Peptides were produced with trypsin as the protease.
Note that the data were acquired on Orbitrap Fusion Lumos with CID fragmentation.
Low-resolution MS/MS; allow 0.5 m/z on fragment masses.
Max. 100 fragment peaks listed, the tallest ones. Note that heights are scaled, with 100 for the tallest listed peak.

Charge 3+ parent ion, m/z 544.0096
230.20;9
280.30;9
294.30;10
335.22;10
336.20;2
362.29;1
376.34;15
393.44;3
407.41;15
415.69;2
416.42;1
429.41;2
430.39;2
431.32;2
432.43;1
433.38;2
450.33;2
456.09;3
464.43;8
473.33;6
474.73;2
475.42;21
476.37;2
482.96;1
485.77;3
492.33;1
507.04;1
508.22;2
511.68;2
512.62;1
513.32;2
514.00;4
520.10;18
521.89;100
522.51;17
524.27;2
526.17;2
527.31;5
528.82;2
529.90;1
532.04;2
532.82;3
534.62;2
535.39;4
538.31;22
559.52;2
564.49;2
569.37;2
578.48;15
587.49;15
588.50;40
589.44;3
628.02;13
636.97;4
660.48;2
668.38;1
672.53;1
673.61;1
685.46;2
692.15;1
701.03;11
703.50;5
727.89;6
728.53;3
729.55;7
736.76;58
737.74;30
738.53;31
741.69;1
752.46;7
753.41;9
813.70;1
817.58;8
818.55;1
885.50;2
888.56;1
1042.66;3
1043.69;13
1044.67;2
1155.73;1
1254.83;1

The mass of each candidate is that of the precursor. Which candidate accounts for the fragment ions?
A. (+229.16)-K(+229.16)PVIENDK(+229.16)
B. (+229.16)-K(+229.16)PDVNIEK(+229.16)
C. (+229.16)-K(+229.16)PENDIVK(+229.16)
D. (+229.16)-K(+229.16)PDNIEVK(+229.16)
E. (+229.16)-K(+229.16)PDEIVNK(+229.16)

C, namely (+229.16)-K(+229.16)PENDIVK(+229.16).

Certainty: very high
Labelled peaks: 521.89 (b5(2+)); 588.50 (y3); 538.31 (p-H2O(3+)); 475.42 (y2); 522.51 (y7(2+)); 407.41 (b3(2+)); 587.49 (b1); 578.48 (b6(2+)); 376.34 (y1); 628.02 (b7(2+)); 1043.69 (y7); 294.30 (b1(2+)); 464.43 (b4(2+)); 817.58 (y5); 703.50 (y4); 589.44 (y3 isotope); 1042.66 (b5); 1044.67 (y7 isotope); 476.37 (y2 isotope); 1254.83 (b7); 818.55 (y5 isotope); 1155.73 (b6)